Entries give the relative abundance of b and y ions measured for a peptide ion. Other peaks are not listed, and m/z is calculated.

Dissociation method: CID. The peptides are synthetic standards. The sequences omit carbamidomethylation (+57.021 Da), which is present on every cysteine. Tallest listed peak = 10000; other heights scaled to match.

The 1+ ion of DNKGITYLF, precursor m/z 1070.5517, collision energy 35
#1 358.17;216 = b3
#2 415.19;336 = b4
#3 442.23;128 = y3
#4 528.28;2441 = b5
#5 543.28;109 = y4
#6 629.33;1469 = b6
#7 656.37;159 = y5
#8 713.39;382 = y6
#9 792.39;4238 = b7
#10 841.48;2258 = y7
#11 905.47;9897 = b8
#12 955.52;10000 = y8

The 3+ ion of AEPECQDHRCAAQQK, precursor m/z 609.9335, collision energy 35
#1 201.09;390 = b2
#2 202.12;30 = y3²⁺
#3 275.17;15 = y2
#4 298.14;2 = b3
#5 353.17;5 = y6²⁺
#6 403.23;3 = y3
#7 427.18;40 = b4
#8 431.22;76 = y7²⁺
#9 474.27;28 = y4
#10 484.18;4 = b8²⁺
#11 499.75;2007 = y8²⁺
#12 545.30;134 = y5
#13 557.26;60 = y9²⁺
#14 562.23;43 = b9²⁺
#15 587.21;30 = b5
#16 642.25;11 = b10²⁺
#17 677.77;67 = b11²⁺
#18 701.31;562 = y11²⁺
#19 705.33;43 = y6
#20 713.29;41 = b12²⁺
#21 715.27;18 = b6
#22 777.31;78 = b13²⁺
#23 814.36;10000 = y13²⁺
#24 830.30;98 = b7
#25 841.34;197 = b14²⁺
#26 861.44;7 = y7
#27 878.88;45 = y14²⁺
#28 967.36;10 = b8
#29 998.49;83 = y8
#30 1123.46;1 = b9
#31 1241.58;2 = y10
#32 1354.53;3 = b11

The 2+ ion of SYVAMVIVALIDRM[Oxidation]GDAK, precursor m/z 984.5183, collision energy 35
#1 333.18;522 = y3
#2 350.17;1198 = b3
#3 390.20;790 = y4
#4 421.21;1857 = b4
#5 537.23;991 = y5
#6 552.25;2329 = b5
#7 553.29;870 = y10²⁺
#8 651.32;3882 = b6
#9 659.36;814 = y12²⁺
#10 693.33;10000 = y6
#11 716.41;312 = b13²⁺
#12 764.40;3145 = b7
#13 774.42;1141 = y14²⁺
#14 789.92;241 = b14²⁺
#15 808.36;4255 = y7
#16 818.43;1542 = b15²⁺
#17 859.47;1721 = y16²⁺
#18 863.47;2367 = b8
#19 875.95;312 = b16²⁺
#20 911.47;403 = b17²⁺
#21 921.45;6465 = y8
#22 934.51;4421 = b9
#23 1034.53;4736 = y9
#24 1047.59;3547 = b10
#25 1105.57;8359 = y10
#26 1160.67;2316 = b11
#27 1204.64;7202 = y11
#28 1275.70;533 = b12
#29 1317.72;6133 = y12
#30 1416.79;2261 = y13
#31 1431.80;1760 = b13
#32 1547.83;692 = y14
#33 1578.84;567 = b14
#34 1618.87;610 = y15
#35 1635.86;296 = b15
#36 1717.93;69 = y16
#37 1750.89;5415 = b16
#38 1821.92;749 = b17

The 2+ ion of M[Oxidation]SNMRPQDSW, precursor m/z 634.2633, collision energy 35
#1 205.10;1677 = y1
#2 235.07;1140 = b2
#3 292.13;2368 = y2
#4 349.12;1010 = b3
#5 367.16;46 = b6²⁺
#6 407.16;489 = y3
#7 431.19;369 = b7²⁺
#8 460.21;107 = y7²⁺
#9 480.16;2064 = b4
#10 488.70;1536 = b8²⁺
#11 517.23;342 = y8²⁺
#12 532.22;10000 = b9²⁺
#13 535.21;295 = y4
#14 560.75;231 = y9²⁺
#15 632.27;3 = y5
#16 636.26;71 = b5
#17 733.31;194 = b6
#18 788.37;2395 = y6
#19 861.37;2566 = b7
#20 919.41;1421 = y7
#21 976.40;3167 = b8
#22 1033.45;1277 = y8
#23 1063.43;3423 = b9
#24 1120.48;278 = y9

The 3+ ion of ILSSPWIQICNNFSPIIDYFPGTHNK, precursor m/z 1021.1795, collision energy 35
#1 314.21;162 = b3
#2 327.17;70 = y6²⁺
#3 398.21;502 = y3
#4 401.24;559 = b4
#5 482.24;1065 = y8²⁺
#6 498.29;292 = b5
#7 499.26;184 = y4
#8 539.75;632 = y9²⁺
#9 556.28;495 = y5
#10 596.29;1350 = y10²⁺
#11 653.34;8452 = y6
#12 684.37;713 = b6
#13 701.36;8718 = y12²⁺
#14 744.88;4933 = y13²⁺
#15 797.46;1857 = b7
#16 800.40;2475 = y7
#17 818.41;1146 = y14²⁺
#18 875.43;1240 = y15²⁺
#19 925.51;1965 = b8
#20 932.45;2613 = y16²⁺
#21 963.47;3531 = y8
#22 1012.47;8644 = y17²⁺
#23 1038.60;1640 = b9
#24 1069.01;7599 = y18²⁺
#25 1078.50;5192 = y9
#26 1133.04;10000 = y19²⁺
#27 1191.58;2449 = y10
#28 1198.63;690 = b10
#29 1304.66;384 = y11
#30 1312.67;556 = b11
#31 1401.19;481 = b24²⁺
#32 1401.72;4169 = y12
#33 1426.71;483 = b12
#34 1458.21;340 = b25²⁺
#35 1474.72;1649 = y25²⁺
#36 1488.75;970 = y13
#37 1573.78;1145 = b13
#38 1635.82;88 = y14
#39 1660.82;2361 = b14
#40 1749.86;88 = y15
#41 1757.87;486 = b15
#42 1863.90;67 = y16
#43 1870.95;380 = b16
#44 1984.04;357 = b17

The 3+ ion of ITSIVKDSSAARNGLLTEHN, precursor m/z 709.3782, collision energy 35
#1 215.14;707 = b2
#2 270.12;1206 = y2
#3 302.17;556 = b3
#4 307.15;175 = y5²⁺
#5 363.69;275 = y6²⁺
#6 379.23;309 = b7²⁺
#7 392.20;94 = y7²⁺
#8 399.16;522 = y3
#9 415.26;481 = b4
#10 449.22;163 = y8²⁺
#11 466.26;563 = b9²⁺
#12 500.21;1565 = y4
#13 514.32;754 = b5
#14 527.28;639 = y9²⁺
#15 537.30;365 = b11²⁺
#16 562.79;965 = y10²⁺
#17 598.31;645 = y11²⁺
#18 613.29;2735 = y5
#19 615.35;986 = b12²⁺
#20 641.83;2387 = y12²⁺
#21 685.34;7119 = y13²⁺
#22 700.88;1904 = b14²⁺
#23 726.38;405 = y6
#24 742.86;5715 = y14²⁺
#25 757.42;3563 = b15²⁺
#26 757.45;3563 = b7
#27 783.40;779 = y7
#28 806.91;8404 = y15²⁺
#29 813.96;1897 = b16²⁺
#30 844.48;4182 = b8
#31 856.44;9728 = y16²⁺
#32 864.49;3629 = b17²⁺
#33 897.44;1454 = y8
#34 912.98;1912 = y17²⁺
#35 929.01;9603 = b18²⁺
#36 931.51;625 = b9
#37 956.50;10000 = y18²⁺
#38 997.54;5434 = b19²⁺
#39 1002.55;439 = b10
#40 1007.02;1527 = y19²⁺
#41 1053.54;255 = y9
#42 1073.58;348 = b11
#43 1124.58;153 = y10
#44 1195.62;209 = y11
#45 1229.68;283 = b12
#46 1343.73;664 = b13
#47 1369.68;152 = y13
#48 1400.75;24 = b14
#49 1484.71;27 = y14
#50 1513.83;116 = b15

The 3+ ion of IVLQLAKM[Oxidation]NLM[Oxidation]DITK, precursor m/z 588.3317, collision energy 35
#1 181.13;1 = y3²⁺
#2 213.16;922 = b2
#3 248.16;218 = y2
#4 312.16;21 = y5²⁺
#5 326.24;279 = b3
#6 361.24;133 = y3
#7 368.70;150 = y6²⁺
#8 383.76;67 = b7²⁺
#9 425.72;40 = y7²⁺
#10 454.30;318 = b4
#11 457.28;187 = b8²⁺
#12 476.27;367 = y4
#13 499.24;241 = y8²⁺
#14 514.30;840 = b9²⁺
#15 563.29;636 = y9²⁺
#16 567.39;1222 = b5
#17 570.84;1092 = b10²⁺
#18 623.31;2603 = y5
#19 638.42;487 = b6
#20 644.36;388 = b11²⁺
#21 655.35;864 = y11²⁺
#22 701.88;706 = b12²⁺
#23 719.38;1721 = y12²⁺
#24 736.39;527 = y6
#25 758.42;621 = b13²⁺
#26 766.52;231 = b7
#27 775.92;10000 = y13²⁺
#28 808.94;837 = b14²⁺
#29 825.45;675 = y14²⁺
#30 850.43;186 = y7
#31 913.55;89 = b8
#32 997.47;78 = y8
#33 1027.60;281 = b9
#34 1125.56;5 = y9
#35 1140.68;34 = b10
#36 1196.60;2 = y10
#37 1287.72;5 = b11
#38 1309.69;1 = y11
#39 1402.74;3 = b12